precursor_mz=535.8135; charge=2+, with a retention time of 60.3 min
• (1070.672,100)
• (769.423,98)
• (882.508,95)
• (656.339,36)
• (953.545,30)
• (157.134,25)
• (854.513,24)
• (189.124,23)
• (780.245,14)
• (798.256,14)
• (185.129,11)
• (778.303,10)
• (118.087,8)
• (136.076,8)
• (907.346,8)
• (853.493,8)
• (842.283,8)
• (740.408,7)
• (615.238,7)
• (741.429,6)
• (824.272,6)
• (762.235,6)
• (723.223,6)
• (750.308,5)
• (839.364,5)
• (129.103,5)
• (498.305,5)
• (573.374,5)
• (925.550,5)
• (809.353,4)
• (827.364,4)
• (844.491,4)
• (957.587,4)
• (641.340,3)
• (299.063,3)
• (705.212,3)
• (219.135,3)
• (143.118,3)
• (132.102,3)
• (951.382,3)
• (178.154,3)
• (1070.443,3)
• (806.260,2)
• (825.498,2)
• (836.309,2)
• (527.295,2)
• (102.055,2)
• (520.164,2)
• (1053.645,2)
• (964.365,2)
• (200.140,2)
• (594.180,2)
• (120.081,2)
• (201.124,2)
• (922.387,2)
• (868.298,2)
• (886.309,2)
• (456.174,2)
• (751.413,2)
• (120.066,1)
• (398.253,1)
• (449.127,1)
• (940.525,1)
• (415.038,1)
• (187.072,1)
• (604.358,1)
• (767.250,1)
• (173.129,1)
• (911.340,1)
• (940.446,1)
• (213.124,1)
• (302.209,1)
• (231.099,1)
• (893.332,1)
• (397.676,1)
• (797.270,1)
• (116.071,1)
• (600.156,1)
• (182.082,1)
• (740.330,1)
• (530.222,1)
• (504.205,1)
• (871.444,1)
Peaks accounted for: y1+ at 118.087, y2+ at 189.124, y3+ at 302.209, b3+ at 398.253, b4+ at 527.295, b5+ at 656.339, b6+ at 769.423, b7+ at 882.508, b8+ at 953.545, b6-H2O+ at 751.413, a6+ at 741.429, a7+ at 854.513, a8+ at 925.550, int. IA-CO at 157.134, int. IA at 185.129, immonium E at 102.055
Best candidate: RLQEELIAV
Match probability: 99%
Alternatives: none in contention
Modified residues: none
Chemical formula: C47H83N13O15
Mass error: -0.7 ppm
Intensity explained: 53%
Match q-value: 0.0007
Protein: Ecotropic viral integration site 5 protein homolog (EVI5, O60447)
Protein positions: 506-514
Protein's organism: Homo sapiens
Order not shown by the fragments: R1-Q3

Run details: Species sampled: Homo sapiens. Sample conditions: strain: HCT116; material: colon cancer cells. Digestion protocol: none (no protease). Note that the instrument was Orbitrap Fusion Lumos.